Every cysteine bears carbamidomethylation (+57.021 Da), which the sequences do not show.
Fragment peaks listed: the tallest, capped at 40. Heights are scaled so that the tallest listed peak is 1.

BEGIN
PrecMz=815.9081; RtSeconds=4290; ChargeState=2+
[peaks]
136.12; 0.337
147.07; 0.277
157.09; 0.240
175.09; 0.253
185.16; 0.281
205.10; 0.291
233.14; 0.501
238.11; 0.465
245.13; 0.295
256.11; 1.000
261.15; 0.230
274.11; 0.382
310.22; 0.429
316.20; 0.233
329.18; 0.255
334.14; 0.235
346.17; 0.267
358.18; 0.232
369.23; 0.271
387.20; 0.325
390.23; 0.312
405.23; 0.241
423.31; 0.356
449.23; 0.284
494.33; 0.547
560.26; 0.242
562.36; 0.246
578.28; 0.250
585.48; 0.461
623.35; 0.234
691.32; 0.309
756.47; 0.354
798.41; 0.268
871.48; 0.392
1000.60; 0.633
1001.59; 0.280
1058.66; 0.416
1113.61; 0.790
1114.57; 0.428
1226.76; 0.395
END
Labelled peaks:
147.07 y1
310.22 y2
423.31 y3
494.33 y4
756.47 y6
871.48 y7
1000.60 y8
1113.61 y9
1226.76 y10
274.11 b3
405.23 b4
256.11 b3-H2O
387.20 b4-H2O
136.12 imm Y
1001.59 y8 13C
1114.57 y9 13C
Best hit: ATTMLLEDFDALYK (confidence 99%)
Modified residues: none | Observed mass: 1629.802 Da | Order taken from the database: A1-T3, F9-D10

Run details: The sample originates from Trypanosoma brucei. Experimental condition: strain: procyclic form 29-13; material: mitochondrial extract; extract: streptavidin pulldown of biotinylated proteins; genotype: RESC8-TurboID, RESC14 RNAi. Proteins were cut into peptides with trypsin. The mass spectrometer used was Orbitrap Fusion Lumos, with HCD as the fragmentation method. Expect fragment mass errors of up to 0.5 m/z.